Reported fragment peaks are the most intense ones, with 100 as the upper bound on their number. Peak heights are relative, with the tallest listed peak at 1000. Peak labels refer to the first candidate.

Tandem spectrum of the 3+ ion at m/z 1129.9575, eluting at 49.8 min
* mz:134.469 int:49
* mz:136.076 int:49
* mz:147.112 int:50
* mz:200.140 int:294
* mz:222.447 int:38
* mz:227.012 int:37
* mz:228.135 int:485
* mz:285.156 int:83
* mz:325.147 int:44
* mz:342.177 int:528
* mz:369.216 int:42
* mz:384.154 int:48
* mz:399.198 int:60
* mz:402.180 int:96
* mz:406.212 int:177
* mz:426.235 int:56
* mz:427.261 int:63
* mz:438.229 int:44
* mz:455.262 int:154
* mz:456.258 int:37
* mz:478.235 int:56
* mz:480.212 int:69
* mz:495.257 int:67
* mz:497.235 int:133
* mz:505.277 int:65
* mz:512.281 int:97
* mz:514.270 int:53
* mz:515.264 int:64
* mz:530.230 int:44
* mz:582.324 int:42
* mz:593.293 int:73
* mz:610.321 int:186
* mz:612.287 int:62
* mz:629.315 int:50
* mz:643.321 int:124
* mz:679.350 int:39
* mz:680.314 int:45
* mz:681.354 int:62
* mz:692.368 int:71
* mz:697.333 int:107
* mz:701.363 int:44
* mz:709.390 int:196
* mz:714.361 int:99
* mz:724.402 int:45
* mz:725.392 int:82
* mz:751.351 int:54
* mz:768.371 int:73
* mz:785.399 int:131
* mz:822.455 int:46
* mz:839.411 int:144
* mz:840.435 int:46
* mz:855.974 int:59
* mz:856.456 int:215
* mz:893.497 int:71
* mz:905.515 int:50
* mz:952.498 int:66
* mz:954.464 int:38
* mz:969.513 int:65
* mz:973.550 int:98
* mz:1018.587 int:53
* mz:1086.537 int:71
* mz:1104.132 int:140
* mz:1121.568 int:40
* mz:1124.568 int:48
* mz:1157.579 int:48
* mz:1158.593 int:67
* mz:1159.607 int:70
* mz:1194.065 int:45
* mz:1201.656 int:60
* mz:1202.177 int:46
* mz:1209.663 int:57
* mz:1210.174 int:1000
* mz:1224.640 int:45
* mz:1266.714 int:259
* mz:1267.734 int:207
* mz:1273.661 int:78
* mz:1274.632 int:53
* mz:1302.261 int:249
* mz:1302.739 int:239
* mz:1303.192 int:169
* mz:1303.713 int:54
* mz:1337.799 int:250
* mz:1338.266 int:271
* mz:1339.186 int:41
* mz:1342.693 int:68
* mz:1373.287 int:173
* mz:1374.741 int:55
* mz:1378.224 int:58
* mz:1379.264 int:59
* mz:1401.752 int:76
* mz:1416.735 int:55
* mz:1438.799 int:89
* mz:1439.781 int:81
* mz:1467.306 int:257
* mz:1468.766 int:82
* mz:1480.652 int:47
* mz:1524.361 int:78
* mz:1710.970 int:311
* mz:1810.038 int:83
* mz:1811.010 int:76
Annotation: 147.112: y1 +K, 406.212: y4 +GMA, 505.277: y5 +V, 973.550: y9, 1159.607: y11 +AD, 1273.661: y12 +N, 1401.752: y13 +K, 1710.970: y16 +PVI, 855.974: y16++, 1810.038: y17 +V, 905.515: y17++, 1018.587: y19++ +LI, 1104.132: y21++ +GN, 1210.174: y23++ +PD, 1266.714: y24++ +L, 1373.287: y27++ +AAA, 1438.799: y28++ +M, 1467.306: y29++ +G, 228.135: b2 +NI, 342.177: b3 +N, 455.262: b4 +I, 512.281: b5 +G, 643.321: b6 +M, 714.361: b7 +A, 785.399: b8 +A, 969.513: b10 +AL, 692.368: y13-H2O++, 1201.656: y23-NH3++, 325.147: b3-NH3, 438.229: b4-NH3, 495.257: b5-NH3, 697.333: b7-NH3, 768.371: b8-NH3, 839.411: b9-NH3, 952.498: b10-NH3, 200.140: a2, 285.156: internal NIG, 384.154: internal PDGN, 497.235: internal PDGNL, 610.321: internal PDGNLI
Best match: NINIGMAAALPDGNLIVPVIKNADQLNLVGMAK (0.99)
PTMs: none | Molecular formula: C149H255N41O44S2 | Calculated mass: 3386.8418 Da | Mass error: +2.6 ppm | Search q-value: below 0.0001 | From protein: Dihydrolipoamide acetyltransferase component of pyruvate dehydrogenase complex (Celly_0487, F0R9Z3) | Residues: 304-336 | Order not fixed by the main ion series: N1-I2, P11-D12, G13-N14, P18-I20, A23-D24, Q25-L28, G30-A32

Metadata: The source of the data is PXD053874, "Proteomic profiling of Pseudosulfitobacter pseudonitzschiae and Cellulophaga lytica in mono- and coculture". Species in the dataset: Cellulophaga lytica and Pseudosulfitobacter pseudonitzschiae. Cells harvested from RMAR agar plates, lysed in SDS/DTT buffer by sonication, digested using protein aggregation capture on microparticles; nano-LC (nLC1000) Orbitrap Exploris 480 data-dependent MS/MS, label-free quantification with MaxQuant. Conditions of this sample: material: cells from agar colonies; medium: RMAR agar (1.2% agar). Proteins were proteolysed with trypsin. Fragmentation by HCD; spectra measured on Orbitrap Exploris 480.